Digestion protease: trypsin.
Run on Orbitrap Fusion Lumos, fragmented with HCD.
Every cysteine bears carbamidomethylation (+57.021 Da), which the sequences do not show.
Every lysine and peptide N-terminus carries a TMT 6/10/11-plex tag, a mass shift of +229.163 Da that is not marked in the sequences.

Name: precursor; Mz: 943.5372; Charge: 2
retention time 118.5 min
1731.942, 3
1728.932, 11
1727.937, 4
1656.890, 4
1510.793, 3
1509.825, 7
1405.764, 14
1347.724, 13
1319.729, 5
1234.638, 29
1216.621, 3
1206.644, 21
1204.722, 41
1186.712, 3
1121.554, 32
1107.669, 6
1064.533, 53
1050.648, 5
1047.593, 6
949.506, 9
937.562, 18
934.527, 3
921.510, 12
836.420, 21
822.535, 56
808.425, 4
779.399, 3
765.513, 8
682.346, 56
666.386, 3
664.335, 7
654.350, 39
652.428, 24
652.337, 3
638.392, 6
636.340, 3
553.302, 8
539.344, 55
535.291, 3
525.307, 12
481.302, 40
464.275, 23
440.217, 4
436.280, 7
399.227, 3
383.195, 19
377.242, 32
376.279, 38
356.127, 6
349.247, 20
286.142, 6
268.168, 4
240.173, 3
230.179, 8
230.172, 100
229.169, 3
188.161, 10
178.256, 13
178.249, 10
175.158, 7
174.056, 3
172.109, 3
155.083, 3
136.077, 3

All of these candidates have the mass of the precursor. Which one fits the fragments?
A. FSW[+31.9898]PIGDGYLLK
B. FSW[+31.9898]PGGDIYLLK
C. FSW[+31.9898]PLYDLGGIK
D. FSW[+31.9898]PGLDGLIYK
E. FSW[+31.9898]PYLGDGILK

Candidate D.

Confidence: probable, 90%
Fragment annotation:
y1 376.279
y2 539.344
y3 652.428
y4 765.513
y5 822.535
y6 937.562
y7 1050.648
y8 1107.669
y9 1204.722
y11 1509.825
b1 377.242
b2 464.275
b3 682.346
b4 779.399
b5 836.420
b6 949.506
b7 1064.533
b8 1121.554
b9 1234.638
b10 1347.724
b11 1510.793
y9-H2O 1186.712
y10-NH3 1405.764
b3-H2O 664.335
b9-H2O 1216.621
a1 349.247
a2 436.280
a3 654.350
a5 808.425
a6 921.510
a9 1206.644
a10 1319.729
parent-H2O(2+) 934.527
int(PG) 155.083
int(PGL) 268.168
int(GLD) 286.142
int(PGLD) 383.195
int(LDGL) 399.227
int(PGLDG) 440.217
int(PGLDGL) 553.302
Y immonium 136.077
cleaved tag 230.172